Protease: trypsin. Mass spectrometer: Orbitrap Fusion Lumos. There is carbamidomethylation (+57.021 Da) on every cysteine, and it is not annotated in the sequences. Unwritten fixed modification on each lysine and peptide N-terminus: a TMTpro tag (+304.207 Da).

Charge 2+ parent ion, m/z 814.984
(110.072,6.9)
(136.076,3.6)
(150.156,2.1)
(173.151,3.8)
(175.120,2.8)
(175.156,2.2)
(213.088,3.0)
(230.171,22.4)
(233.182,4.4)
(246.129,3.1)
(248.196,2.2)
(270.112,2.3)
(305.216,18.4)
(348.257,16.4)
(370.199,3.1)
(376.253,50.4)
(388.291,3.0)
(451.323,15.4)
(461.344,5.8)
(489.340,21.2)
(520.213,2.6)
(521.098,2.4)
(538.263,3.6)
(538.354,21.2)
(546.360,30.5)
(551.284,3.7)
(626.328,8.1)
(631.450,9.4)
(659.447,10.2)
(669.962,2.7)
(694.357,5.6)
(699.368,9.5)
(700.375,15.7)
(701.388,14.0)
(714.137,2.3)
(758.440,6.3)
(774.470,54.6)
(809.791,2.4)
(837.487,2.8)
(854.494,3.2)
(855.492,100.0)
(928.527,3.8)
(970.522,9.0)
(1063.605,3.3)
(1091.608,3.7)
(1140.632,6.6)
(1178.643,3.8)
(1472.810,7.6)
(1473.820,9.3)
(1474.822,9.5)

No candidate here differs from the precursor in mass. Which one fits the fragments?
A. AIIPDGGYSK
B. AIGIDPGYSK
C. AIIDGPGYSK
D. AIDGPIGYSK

(B)

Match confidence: 0.99
Peaks accounted for: immonium Y at 136.076 | internal DP at 213.088 | tag ion at 305.216 | a1 at 348.257 | b1 at 376.253 | y1 at 451.323 | a2 at 461.344 | b2 at 489.340 | y2 at 538.354 | b3 at 546.360 | a4 at 631.450 | b4 at 659.447 | y4 at 758.440 | b5 at 774.470 | y5-H2O at 837.487 | y5 at 855.492 | y6 at 970.522 | b8 at 1091.608 | y8 at 1140.632 | b9 at 1178.643